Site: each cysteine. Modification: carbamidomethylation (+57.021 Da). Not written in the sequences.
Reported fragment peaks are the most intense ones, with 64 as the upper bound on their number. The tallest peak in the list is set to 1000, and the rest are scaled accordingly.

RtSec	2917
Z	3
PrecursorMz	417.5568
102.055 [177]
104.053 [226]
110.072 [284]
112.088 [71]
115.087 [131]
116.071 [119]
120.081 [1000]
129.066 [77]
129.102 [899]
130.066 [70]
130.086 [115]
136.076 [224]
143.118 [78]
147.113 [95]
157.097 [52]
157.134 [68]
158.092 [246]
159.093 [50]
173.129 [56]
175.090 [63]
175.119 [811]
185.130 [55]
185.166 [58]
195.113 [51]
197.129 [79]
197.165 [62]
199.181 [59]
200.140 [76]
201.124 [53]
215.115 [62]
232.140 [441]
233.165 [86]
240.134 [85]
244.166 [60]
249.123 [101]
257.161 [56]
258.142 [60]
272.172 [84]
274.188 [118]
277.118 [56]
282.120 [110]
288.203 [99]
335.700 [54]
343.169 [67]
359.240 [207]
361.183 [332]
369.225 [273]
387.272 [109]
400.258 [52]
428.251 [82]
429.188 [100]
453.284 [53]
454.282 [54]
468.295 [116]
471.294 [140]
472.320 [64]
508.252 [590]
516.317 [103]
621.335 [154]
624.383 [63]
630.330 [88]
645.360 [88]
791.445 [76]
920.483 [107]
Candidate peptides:
1) MAKEGLLFEGR (confidence 99%)
Precursor mass error: -0.3 ppm | Matched intensity: 49% | Backbone bonds with an ion: 7 of 10 | Residues the ladder does not order: M1-K3, G5-L6
Peak labels: y1 175.119, y2 232.140, y3 361.183, y4 508.252, y5 621.335, y7 791.445, y8 920.483, b6 630.330, y1-NH3 158.092, y2-NH3 215.115, y3-H2O 343.169, a2 175.090, AK internal 200.140, FE-CO internal 249.123, FE internal 277.118, KEGL internal 428.251, Imm-E 102.055, Imm-M 104.053, Imm-R-NH3 112.088, Imm-F 120.081

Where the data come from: Species of origin: Homo sapiens. Protease for the digest: trypsin. The technique used to fragment the peptides was HCD.